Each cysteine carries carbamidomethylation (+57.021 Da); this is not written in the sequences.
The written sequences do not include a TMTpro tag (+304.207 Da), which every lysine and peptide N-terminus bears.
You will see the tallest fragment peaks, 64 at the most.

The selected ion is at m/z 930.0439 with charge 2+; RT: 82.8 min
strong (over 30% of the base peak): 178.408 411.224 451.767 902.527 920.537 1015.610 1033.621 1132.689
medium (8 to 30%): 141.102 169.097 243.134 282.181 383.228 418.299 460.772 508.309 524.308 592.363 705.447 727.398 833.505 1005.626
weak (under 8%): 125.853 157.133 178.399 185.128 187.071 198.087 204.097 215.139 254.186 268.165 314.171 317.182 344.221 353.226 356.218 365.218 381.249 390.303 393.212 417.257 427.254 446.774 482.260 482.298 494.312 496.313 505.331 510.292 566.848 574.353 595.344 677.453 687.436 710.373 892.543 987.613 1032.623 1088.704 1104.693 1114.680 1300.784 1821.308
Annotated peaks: 204.10 y2 +AN; 317.18 y3 +I; 727.40 y7; 418.30 b1 +I; 505.33 b2 +S; 592.36 b3 +S; 705.45 b4 +I; 833.51 b5 +Q; 920.54 b6 +S; 1033.62 b7 +I; 1132.69 b8 +V; 1300.78 b10 +PA; 187.07 y2-NH3; 710.37 y7-NH3; 574.35 b3-H2O; 687.44 b4-H2O; 902.53 b6-H2O; 1015.61 b7-H2O; 1114.68 b8-H2O; 390.30 a1; 677.45 a4; 892.54 a6; 1005.63 a7; 1104.69 a8; 141.10 PA-CO internal; 157.13 AL-CO internal; 169.10 PA internal; 185.13 AL internal; 215.14 LE-CO internal; 243.13 LE internal; 268.17 VPA internal; 282.18 PAL internal; 314.17 ALE internal; 356.22 LEI internal; 381.25 IVPA internal; 411.22 PALE internal; 427.25 ALEI internal; 524.31 PALEI internal; 595.34 PALEIA internal
Top candidate: ISSIQSIVPALEIAN
Probability: 99%
Mods: only the fixed ones | Formula: C77[13C]7H144N18[15N]2O26 | Error: -0.2 ppm | Species: Homo sapiens | Measured neutral mass: 1858.073 Da

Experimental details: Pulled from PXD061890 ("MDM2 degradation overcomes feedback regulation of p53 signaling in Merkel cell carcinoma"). Species: Homo sapiens. Enzyme used for proteolysis: trypsin. The instrument in this experiment was Orbitrap Fusion Lumos; ions were fragmented by HCD.